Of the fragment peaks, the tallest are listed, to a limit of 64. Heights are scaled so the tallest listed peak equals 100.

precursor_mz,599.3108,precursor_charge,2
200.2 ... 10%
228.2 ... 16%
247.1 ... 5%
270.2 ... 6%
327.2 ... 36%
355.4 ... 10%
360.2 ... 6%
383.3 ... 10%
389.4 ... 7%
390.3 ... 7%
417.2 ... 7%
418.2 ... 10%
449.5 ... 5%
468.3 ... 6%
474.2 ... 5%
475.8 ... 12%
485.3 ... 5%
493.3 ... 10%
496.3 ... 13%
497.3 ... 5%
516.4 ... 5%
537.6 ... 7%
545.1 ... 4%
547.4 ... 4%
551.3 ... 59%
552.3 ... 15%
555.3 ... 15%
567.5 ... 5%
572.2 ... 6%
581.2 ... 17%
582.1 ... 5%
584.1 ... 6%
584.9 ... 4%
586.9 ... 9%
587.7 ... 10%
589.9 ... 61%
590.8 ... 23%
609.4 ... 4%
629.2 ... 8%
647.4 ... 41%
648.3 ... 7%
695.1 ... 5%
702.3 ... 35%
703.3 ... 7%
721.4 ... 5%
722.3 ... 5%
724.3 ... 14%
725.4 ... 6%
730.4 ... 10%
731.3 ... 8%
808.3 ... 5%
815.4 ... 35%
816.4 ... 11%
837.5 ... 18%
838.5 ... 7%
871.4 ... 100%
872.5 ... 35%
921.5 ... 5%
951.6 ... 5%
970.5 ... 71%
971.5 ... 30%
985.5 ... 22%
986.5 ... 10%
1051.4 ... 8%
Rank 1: NLVFDGEYLK
Estimated confidence: 0.99
Modified residues: none
Precursor mass error: -0.6 ppm
Bond coverage: 6 of 9
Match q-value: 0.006
Precursor neutral mass: 1196.607 Da
Identified fragments:
a2	200.2
b2	228.2
b3	327.2
b4	474.2
y4	552.3
b5-17	572.2
precursor-18^2	589.9
y5	609.4
b6-17	629.2
y6	724.3
y6 isotope	725.4
y7	871.4
y7 isotope	872.5
b8-17	921.5
y8	970.5
y8 isotope	971.5
b9	1051.4

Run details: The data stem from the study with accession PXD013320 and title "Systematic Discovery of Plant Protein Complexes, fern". Origin (species): Ceratopteris richardii. Experimental condition: run type: fraction series; material: frond extract; extract: native extract, size exclusion chromatography. The protein sample was treated with trypsin for digestion. Spectra from Orbitrap Fusion. Low-resolution MS/MS; allow 0.5 m/z on fragment masses.